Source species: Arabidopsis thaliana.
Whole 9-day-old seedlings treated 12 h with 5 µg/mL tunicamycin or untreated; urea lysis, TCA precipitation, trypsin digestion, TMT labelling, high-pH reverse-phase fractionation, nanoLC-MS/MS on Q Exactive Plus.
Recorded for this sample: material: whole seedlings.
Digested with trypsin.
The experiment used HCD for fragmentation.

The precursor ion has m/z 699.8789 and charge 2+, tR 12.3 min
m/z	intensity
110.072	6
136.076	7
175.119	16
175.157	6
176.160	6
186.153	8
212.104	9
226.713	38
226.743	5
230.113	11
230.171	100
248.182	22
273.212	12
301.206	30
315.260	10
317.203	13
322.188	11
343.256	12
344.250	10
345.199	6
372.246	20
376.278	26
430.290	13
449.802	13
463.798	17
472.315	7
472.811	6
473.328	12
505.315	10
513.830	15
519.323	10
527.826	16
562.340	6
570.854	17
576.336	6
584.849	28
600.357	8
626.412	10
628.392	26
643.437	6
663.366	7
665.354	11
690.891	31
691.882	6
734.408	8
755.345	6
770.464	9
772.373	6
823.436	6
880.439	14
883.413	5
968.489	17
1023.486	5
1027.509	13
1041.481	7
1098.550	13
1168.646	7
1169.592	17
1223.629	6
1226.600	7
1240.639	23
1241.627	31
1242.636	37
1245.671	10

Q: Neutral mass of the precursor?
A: 1397.743 Da, where the mass equals 2 times (m/z − 1.00728).

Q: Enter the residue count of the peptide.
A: Residues: 9.

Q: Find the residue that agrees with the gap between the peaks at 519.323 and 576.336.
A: Spacing 57.013 -> glycine (G), residue mass 57.021.

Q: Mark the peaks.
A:
| m/z | ion |
|---|---|
| 376.28 | y1 +K(tmt) |
| 505.32 | y2 +E |
| 665.35 | y3 +C(cam) |
| 823.44 | y5 +SA |
| 880.44 | y6 +G |
| 1027.51 | y7 +F |
| 1098.55 | y8 +A |
| 301.21 | b1 +(tmt)-A |
| 372.25 | b2 +A |
| 519.32 | b3 +F |
| 576.34 | b4 +G |
| 663.37 | b5 +S |
| 734.41 | b6 +A |
| 1023.49 | b8 +C(cam)E |
| 273.21 | a1 |
| 344.25 | a2 |
| 690.89 | p-18(2+) |
| 230.17 | intact tag |

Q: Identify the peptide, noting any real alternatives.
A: (tmt)-AAFGSAC(cam)EK(tmt) [highly likely, 90%]